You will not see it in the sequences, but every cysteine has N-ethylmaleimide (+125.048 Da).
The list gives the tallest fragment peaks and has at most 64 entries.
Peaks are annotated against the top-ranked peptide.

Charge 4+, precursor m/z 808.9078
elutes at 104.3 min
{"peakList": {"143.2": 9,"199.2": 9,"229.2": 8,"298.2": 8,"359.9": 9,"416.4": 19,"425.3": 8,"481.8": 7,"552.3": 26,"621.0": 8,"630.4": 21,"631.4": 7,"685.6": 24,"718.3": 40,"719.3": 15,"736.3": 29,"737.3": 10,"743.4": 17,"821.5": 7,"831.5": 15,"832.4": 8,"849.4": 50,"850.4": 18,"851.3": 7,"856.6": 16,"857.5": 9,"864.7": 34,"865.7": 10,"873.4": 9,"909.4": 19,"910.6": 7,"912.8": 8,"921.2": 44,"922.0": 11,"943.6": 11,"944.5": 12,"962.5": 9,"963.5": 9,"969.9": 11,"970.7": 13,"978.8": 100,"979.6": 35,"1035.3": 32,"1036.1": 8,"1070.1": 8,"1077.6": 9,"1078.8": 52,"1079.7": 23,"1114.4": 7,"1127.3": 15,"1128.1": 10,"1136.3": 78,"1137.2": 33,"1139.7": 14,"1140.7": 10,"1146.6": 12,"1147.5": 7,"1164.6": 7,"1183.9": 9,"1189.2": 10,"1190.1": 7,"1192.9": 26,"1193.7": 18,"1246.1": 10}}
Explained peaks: b8++ 425.3; b9++ 481.8; b5+ 552.3; y10++ 621.0; y5+ 630.4; y5+ isotope 631.4; y11++ 685.6; b7-H2O+ 718.3; b7-H2O+ isotope 719.3; b7+ 736.3; b7+ isotope 737.3; y6+ 743.4; a8+ 821.5; b8-H2O+ 831.5; b8-H2O+ isotope 832.4; b8+ 849.4; b8+ isotope 850.4; y7+ 856.6; y7+ isotope 857.5; y14++ 864.7; y15++ 921.2; b9-H2O+ or b25+++ 944.5; b9+ 962.5; y16++ 978.8; y17++ 1035.3; b10+ 1077.6; y18++ 1078.8; y19++ 1136.3; b20++ 1139.7; b11-H2O+ 1146.6; b11-H2O+ isotope 1147.5; b11+ 1164.6; b21++ 1189.2; y20++ 1192.9
Peptide matches:
  [Acetyl]-HAVSDPSILDSLDLNEDEREVLINNINR, very weak
Measured neutral mass: 3231.602 Da

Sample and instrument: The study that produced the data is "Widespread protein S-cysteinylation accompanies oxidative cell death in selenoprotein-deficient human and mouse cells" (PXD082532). Organisms in this study: Homo sapiens and Mus musculus. Sample details: extract: in-gel tryptic digest. Digested with trypsin. Instrument used: Orbitrap Fusion Lumos. Fragmentation used: HCD. Expect fragment mass errors of up to 0.5 m/z.